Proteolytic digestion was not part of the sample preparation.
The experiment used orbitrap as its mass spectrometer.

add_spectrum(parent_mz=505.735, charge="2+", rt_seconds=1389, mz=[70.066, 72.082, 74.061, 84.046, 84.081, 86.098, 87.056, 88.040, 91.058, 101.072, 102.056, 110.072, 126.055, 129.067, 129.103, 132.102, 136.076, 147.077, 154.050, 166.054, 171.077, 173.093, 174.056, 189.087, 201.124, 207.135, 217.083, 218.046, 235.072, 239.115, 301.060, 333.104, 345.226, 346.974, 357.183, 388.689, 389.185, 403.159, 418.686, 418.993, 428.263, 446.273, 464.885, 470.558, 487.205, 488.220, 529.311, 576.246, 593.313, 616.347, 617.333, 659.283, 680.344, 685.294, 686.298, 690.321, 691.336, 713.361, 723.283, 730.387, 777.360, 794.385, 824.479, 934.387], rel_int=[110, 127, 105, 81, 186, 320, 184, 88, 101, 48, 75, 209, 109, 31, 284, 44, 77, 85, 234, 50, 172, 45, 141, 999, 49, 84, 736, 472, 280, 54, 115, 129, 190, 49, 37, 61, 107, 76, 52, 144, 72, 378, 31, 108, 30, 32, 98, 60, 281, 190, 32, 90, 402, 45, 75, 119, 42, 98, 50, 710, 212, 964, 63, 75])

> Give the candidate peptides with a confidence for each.
SENSM[+15.9949]TGRI
Chance of being right: 99%

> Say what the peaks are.
a2 at 189.087, y7 at 794.385, b2 at 217.083, y7-CH4SO at 730.387, y6 at 680.344, y4 at 446.273, immonium L/I at 86.098, y5 at 593.313, y7-NH3 at 777.360, y6-CH4SO at 616.347, y3 at 345.226, immonium N at 87.056, y7-NH3²⁺ at 389.185, immonium T at 74.061, y5-CH4SO at 529.311, immonium E-H2O at 84.046, immonium E at 102.056, y4-H2O at 428.263, y7-H2O²⁺ at 388.689, y1 at 132.102

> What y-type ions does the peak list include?
y1, y3, y4, y5, y6 and y7.

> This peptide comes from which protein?
Aryl hydrocarbon receptor nuclear translocator 2 (ARNT2, Q9HBZ2), residues 202 to 210.

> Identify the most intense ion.
m/z 189.087 corresponds to a2, i.e. the first 2 residues (SE), charge 1+, minus CO.